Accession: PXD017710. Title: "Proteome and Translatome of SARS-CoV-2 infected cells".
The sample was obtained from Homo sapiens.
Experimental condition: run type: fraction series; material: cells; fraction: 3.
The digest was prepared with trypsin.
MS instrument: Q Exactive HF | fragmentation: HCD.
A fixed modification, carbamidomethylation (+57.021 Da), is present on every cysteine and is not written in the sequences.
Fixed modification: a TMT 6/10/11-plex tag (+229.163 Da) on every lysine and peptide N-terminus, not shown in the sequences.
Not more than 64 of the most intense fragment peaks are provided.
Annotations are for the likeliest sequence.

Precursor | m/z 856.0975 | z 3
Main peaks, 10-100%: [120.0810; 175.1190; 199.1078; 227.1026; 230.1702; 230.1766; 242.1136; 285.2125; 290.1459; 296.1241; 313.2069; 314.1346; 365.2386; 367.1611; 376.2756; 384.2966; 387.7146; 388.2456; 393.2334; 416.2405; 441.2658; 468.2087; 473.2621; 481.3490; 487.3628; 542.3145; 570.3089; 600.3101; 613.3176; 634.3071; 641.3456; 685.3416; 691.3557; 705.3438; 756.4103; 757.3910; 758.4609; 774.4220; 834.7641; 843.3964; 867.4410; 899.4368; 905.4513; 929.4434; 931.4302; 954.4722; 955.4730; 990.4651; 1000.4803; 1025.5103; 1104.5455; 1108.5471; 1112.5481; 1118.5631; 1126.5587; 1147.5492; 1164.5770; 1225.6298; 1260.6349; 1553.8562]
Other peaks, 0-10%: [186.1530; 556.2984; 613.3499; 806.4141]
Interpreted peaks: 175.1190 is y1 +R | 290.1459 is y2 +D | 774.4220 is y6 | 387.7146 is y6(2+) | 1164.5770 is y10 | 634.3071 is b3 +M(+15.99)QE | 705.3438 is b4 +A | 756.4103 is y6-H2O | 757.3910 is y6-NH3 | 929.4434 is y8-NH3 | 1147.5492 is y10-NH3 | 1260.6349 is y11-NH3 | 441.2658 is b2-CH4SO | 570.3089 is b3-CH4SO | 641.3456 is b4-CH4SO | 867.4410 is b6-CH4SO | 954.4722 is b7-CH4SO | 1025.5103 is b8-CH4SO | 1126.5587 is b9-CH4SO | 1225.6298 is b10-CH4SO | 834.7641 is parent-CH4SO(3+) | 296.1241 is PES-H2O internal | 314.1346 is PES internal | 120.0810 is imm. F | 230.1702 is cleaved tag
Best candidate: M(+15.99)QEAPESATVIFAGDTNLRDR, good
PTMs: oxidation on M1
Chemical formula: C105[13C]4H177N30[15N]O38S
Theoretical neutral mass: 2565.2696 Da
Explained intensity: 49%
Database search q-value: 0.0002
Source protein: Tyrosyl-DNA phosphodiesterase 2 (TDP2, O95551)
Position in protein: 248-268
Organism: Homo sapiens
Measured neutral mass: 2565.271 Da
Order not fixed by the main ion series: M1-E3, P5-I11, F12-D15, T16-R19